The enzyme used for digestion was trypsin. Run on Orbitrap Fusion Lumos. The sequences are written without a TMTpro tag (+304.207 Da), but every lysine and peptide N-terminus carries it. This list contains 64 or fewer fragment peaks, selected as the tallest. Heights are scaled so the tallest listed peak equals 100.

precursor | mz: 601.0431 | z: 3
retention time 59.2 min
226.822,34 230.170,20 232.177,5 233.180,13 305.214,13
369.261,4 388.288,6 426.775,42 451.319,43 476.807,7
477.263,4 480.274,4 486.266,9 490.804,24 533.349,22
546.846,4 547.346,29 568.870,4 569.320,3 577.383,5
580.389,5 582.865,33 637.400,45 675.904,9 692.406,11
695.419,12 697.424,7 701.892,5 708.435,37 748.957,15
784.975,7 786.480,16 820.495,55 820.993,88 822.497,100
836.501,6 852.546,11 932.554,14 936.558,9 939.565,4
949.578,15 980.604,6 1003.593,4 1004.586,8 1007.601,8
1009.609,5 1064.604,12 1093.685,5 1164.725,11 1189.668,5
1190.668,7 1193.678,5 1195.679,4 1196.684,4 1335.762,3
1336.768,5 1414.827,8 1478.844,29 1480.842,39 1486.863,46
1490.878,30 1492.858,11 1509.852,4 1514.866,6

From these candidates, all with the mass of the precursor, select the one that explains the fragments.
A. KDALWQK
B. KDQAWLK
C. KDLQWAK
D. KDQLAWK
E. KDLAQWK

Answer D: KDQLAWK. Matched b and y ions stand at 7 for A, 9 for B, 11 for C, 15 for D and 11 for E.

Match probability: 99%
Annotated peaks: 451.319 -> y1; 637.400 -> y2; 708.435 -> y3; 949.578 -> y5; 1064.604 -> y6; 369.261 -> b1^2+; 852.546 -> b2; 426.775 -> b2^2+; 980.604 -> b3; 490.804 -> b3^2+; 1093.685 -> b4; 547.346 -> b4^2+; 1164.725 -> b5; 582.865 -> b5^2+; 675.904 -> b6^2+; 932.554 -> y5-NH3; 305.214 -> tag ion